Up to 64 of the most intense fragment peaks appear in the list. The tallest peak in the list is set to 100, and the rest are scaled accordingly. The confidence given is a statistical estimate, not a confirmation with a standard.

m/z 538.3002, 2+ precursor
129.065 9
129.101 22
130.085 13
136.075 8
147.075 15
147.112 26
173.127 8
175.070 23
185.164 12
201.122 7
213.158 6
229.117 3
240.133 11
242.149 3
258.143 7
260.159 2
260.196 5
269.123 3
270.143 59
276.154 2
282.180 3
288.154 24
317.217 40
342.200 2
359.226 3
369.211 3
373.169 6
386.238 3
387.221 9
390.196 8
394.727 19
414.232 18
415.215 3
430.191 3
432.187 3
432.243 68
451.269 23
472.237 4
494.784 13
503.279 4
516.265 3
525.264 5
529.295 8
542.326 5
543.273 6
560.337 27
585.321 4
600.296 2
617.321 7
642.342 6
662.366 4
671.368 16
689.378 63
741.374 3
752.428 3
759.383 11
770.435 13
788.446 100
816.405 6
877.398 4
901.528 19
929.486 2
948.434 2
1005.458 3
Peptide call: SSIVEKN(deam)GLK
How sure: 99%
PTMs: deamidation on N7
Elemental formula: C46H82N12O17
Calculated mass: 1074.5921 Da
Precursor mass error: -5.8 ppm
Share of listed intensity explained: 88%
Backbone bonds with an ion: 9 of 9
Protein's organism: Flavobacterium johnsoniae
Measured neutral mass: 1074.586 Da
Marked peaks:
788.446 y7
432.243 y4
689.378 y6
270.143 b3-H2O
317.217 y3
560.337 y5
147.112 y1
288.154 b3
451.269 y8++
175.070 b2
129.101 y1-H2O
901.528 y8
394.727 y7++
414.232 y4-H2O
671.368 y6-H2O
147.075 a2
130.085 y1-NH3
494.784 y9++
770.435 y7-H2O
185.164 internal-IV-CO
759.383 b7
240.133 internal-EK-H2O
387.221 b4
529.295 p-H2O++
173.127 internal-SI-CO
258.143 internal-EK
201.122 internal-SI
373.169 internal-EKN(deam)
213.158 internal-IV
816.405 b8
260.196 y2
472.237 internal-VEKN(deam)
229.117 internal-VE
516.265 b5
369.211 b4-H2O
415.215 y4-NH3
430.191 internal-EKN(deam)G
741.374 b7-H2O
359.226 a4
929.486 b9
342.200 internal-IVE
260.159 a3

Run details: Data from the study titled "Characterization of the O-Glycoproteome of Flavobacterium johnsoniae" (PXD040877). Sample source (organism): Flavobacterium johnsoniae UW101. Recorded for this sample: strain: UW101; material: soluble fraction; extract: SDS-PAGE gel bands, trypsin digest. The proteins had been digested by trypsin. Run on Orbitrap Fusion Lumos.